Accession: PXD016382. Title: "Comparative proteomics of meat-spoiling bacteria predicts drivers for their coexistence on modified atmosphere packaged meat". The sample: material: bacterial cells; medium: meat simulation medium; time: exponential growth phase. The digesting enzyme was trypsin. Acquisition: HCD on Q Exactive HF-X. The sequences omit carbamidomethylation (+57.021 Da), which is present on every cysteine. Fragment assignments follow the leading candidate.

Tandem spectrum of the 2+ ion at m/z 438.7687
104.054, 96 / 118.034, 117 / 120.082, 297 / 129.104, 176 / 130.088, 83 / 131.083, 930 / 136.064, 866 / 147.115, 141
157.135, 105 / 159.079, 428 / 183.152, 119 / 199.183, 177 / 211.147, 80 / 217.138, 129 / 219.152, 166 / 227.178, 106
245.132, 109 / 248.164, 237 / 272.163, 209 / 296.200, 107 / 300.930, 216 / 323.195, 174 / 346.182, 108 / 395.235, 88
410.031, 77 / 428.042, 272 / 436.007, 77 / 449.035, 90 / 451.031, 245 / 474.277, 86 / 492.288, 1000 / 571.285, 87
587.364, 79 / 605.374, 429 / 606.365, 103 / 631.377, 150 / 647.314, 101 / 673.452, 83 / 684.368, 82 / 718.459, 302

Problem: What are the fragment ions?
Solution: 147.115 y1 +K, 248.164 y2 +T, 395.235 y3 +F, 492.288 y4 +P, 605.374 y5 +L, 718.459 y6 +I, 159.079 b2 +SA, 272.163 b3 +I, 129.104 y1-18, 130.088 y1-17, 474.277 y4-18, 587.364 y5-18, 131.083 a2, 183.152 int(LP-28), 199.183 int(IL-28), 211.147 int(LP), 217.138 int(PF-28), 227.178 int(IL), 245.132 int(PF), 346.182 int(PFT), 120.082 immonium F

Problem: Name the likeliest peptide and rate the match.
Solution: SAILPFTK (99%)

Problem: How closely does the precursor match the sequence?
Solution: A theoretical m/z of 438.7631 puts the error at +12.8 ppm.

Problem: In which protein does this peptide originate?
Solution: DNA repair protein RecO (recO, A0AAW9K0T8, Carnobacterium maltaromaticum), residues 50 to 57; the same sequence is also encoded elsewhere (other genes: 1).

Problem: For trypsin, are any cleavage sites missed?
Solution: The peptide contains none.

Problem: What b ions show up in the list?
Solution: b2 and b3.